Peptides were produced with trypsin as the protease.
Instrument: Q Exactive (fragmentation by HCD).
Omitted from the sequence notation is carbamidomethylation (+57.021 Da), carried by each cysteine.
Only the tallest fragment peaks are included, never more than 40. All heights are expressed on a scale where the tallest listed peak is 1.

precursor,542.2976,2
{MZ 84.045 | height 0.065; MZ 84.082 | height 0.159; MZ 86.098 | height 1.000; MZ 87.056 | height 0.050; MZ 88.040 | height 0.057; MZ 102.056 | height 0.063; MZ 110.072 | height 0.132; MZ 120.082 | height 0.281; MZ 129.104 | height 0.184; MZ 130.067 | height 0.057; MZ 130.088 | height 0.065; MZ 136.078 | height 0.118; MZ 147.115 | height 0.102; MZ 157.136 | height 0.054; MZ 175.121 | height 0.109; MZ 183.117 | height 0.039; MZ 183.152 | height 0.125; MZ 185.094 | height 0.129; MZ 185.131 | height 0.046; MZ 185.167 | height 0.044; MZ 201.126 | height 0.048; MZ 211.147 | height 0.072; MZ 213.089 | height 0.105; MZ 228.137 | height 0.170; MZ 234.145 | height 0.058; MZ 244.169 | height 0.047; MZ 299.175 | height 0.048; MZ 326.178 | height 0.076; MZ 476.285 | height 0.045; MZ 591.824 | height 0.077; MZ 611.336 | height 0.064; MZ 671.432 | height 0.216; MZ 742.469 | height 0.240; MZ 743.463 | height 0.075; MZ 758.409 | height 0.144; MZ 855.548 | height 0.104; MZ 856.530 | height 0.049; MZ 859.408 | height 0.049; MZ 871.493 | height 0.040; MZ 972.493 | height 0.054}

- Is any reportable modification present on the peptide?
  No reportable modification.

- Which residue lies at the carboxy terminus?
  Lysine, symbol K.

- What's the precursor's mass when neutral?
  Evaluating 2 × (m/z − 1.00728) gives 1082.581 Da.

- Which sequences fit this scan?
  #1 DPIFTYLSK, 99%

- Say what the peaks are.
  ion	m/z
y1	147.115
y2	234.145
y5	611.336
y6	758.409
y7	871.493
b2	213.089
y1-H2O	129.104
y1-NH3	130.088
a1	88.040
a2	185.094
K-NH3 immonium	84.082
L/I immonium	86.098
F immonium	120.082
Y immonium	136.078

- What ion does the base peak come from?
  It is L/I immonium at m/z 86.098: the immonium ion of leucine or isoleucine.